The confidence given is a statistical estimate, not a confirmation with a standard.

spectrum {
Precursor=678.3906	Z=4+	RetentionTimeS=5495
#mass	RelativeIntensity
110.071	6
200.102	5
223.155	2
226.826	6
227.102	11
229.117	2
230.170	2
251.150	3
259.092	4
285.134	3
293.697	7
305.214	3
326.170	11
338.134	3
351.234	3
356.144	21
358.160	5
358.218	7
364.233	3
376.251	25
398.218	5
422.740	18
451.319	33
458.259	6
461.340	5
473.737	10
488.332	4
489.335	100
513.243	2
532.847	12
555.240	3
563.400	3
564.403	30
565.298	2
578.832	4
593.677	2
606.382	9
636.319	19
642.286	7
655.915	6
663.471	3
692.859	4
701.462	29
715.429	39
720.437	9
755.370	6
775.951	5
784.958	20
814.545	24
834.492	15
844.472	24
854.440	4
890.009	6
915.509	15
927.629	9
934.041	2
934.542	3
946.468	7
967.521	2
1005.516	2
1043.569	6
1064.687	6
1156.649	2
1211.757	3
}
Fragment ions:
451.32  y1
564.40  y2
701.46  y3
351.23  y3^2
814.55  y4
927.63  y5
1064.69  y6
532.85  y6^2
1211.76  y7
606.38  y7^2
655.92  y8^2
720.44  y9^2
784.96  y10^2
834.49  y11^2
934.04  y13^2
376.25  b1
489.34  b2
715.43  b4
844.47  b5
915.51  b6
1043.57  b7
775.95  y10-H2O^2
890.01  y12-NH3^2
461.34  a2
200.10  internal-AQ
223.16  internal-HI-CO
227.10  internal-PE
229.12  internal-VE
251.15  internal-HI
259.09  internal-EE
285.13  internal-FH
338.13  internal-PEE-H2O
356.14  internal-PEE
358.16  internal-VEE
364.23  internal-HIL
398.22  internal-FHI
513.24  internal-EVFH
555.24  internal-PEEAQ
110.07  imm. H
305.21  intact tag
934.54  y13^2 iso1
Plausible peptides:
#1 [TMTpro]-ALPEEAQVEEVFHILHLK[TMTpro] [99%]
Modifications: a TMTpro tag on the N-terminus and a TMTpro tag on K18
Calculated monoisotopic mass: 2709.5351 Da
Precursor mass error: -0.7 ppm
Matched intensity: 79%
Bond coverage: 16 of 17
Protein: 5-formyltetrahydrofolate cyclo-ligase (Bd1186, Q6MNQ4)
Position in protein: 56-73
Order taken from the database: P3-E4

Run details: The sample analysed here came from Bdellovibrio bacteriovorus HD100. Sample details: strain: HD100 and K-12 MG1655; material: cell pellet; genotype: wild type; medium: Ca/HEPES buffer. Cleaved with trypsin. Mass spectrometer: Orbitrap Fusion Lumos.